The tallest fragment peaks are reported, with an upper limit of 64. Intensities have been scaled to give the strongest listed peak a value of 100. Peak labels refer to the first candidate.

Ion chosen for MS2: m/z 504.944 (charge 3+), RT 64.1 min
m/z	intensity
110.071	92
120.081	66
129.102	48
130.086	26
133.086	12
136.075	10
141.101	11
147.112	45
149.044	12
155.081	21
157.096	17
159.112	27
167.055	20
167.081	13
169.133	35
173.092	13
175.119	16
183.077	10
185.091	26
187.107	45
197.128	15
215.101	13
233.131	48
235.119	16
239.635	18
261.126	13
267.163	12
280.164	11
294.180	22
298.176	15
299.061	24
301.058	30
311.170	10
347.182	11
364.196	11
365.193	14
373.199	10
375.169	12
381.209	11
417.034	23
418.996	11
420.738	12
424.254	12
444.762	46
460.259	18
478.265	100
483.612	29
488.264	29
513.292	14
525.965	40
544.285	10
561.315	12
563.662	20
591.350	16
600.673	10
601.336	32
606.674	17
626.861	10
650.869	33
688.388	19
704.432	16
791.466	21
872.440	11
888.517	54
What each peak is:
147.112 → y1
294.180 → y2
381.209 → y3
478.265 → y4
239.635 → y4++
591.350 → y5
704.432 → y6
791.466 → y7
888.517 → y8
444.762 → y8++
513.292 → y9++
626.861 → y11++
261.126 → b2
375.169 → b3
129.102 → y1-H2O
130.086 → y1-NH3
460.259 → y4-H2O
561.315 → y10-NH3++
197.128 → b2-CH4SO
311.170 → b3-CH4SO
424.254 → b4-CH4SO
233.131 → a2
483.612 → prec-CH4SO+++
157.096 → internal PS-CO
167.081 → internal PS-H2O
185.091 → internal PS
235.119 → internal HP
280.164 → internal PSL-H2O
298.176 → internal PSL
365.193 → internal NIH
110.071 → imm. H
120.081 → imm. F
Suggested sequence: M[Oxidation]LNIHPSLLPSFK (confidence 99%)
Elemental formula: C70H113N17O18S
Theoretical neutral mass: 1511.8170 Da
Matched intensity: 59%
Bond coverage: 11 of 12
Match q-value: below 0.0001
From protein: Trifunctional purine biosynthetic protein adenosine-3 (GART, P22102)
Protein positions: 911-923
Taxon: Homo sapiens
Neutral mass: 1511.810 Da
Order not fixed by the main ion series: M1-L2

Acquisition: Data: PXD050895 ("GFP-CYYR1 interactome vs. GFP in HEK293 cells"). The material is from Homo sapiens. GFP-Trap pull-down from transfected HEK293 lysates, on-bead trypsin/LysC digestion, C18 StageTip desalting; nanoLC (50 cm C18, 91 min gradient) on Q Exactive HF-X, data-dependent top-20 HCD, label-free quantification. Digestion enzyme: trypsin. Instrument and fragmentation method: Q Exactive HF-X, HCD.